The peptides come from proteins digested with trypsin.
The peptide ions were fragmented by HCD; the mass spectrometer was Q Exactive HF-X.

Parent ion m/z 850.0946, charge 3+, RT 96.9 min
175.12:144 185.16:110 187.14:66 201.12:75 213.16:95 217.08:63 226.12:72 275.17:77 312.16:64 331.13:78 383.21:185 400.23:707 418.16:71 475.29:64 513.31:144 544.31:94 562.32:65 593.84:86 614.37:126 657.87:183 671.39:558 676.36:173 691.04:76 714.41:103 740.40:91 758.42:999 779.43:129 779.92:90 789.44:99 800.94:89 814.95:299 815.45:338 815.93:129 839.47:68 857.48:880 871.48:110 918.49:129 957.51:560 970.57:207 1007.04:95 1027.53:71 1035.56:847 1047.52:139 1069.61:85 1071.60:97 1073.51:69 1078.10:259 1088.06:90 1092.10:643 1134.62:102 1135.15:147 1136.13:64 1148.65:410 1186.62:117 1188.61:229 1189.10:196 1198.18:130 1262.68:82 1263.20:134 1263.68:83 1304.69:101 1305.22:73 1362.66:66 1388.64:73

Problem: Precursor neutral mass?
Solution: 2547.262 Da; that is (m/z − 1.00728) times 3.

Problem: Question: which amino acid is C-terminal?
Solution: Lysine (K).

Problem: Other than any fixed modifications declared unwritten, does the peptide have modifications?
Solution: Nope.

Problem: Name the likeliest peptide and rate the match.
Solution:
1) TASDSNLDRLLSDLEELNSSIQK, almost certain

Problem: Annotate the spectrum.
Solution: 275.17 is y2 | 475.29 is y4 | 562.32 is y5 | 676.36 is y6 | 789.44 is y7 | 918.49 is y8 | 1047.52 is y9 | 1362.66 is y12 | 1188.61 is y21(2+) | 1073.51 is b10 | 1186.62 is b11 | 1388.64 is b13 | 544.31 is y5-H2O | 1035.56 is y18-NH3(2+)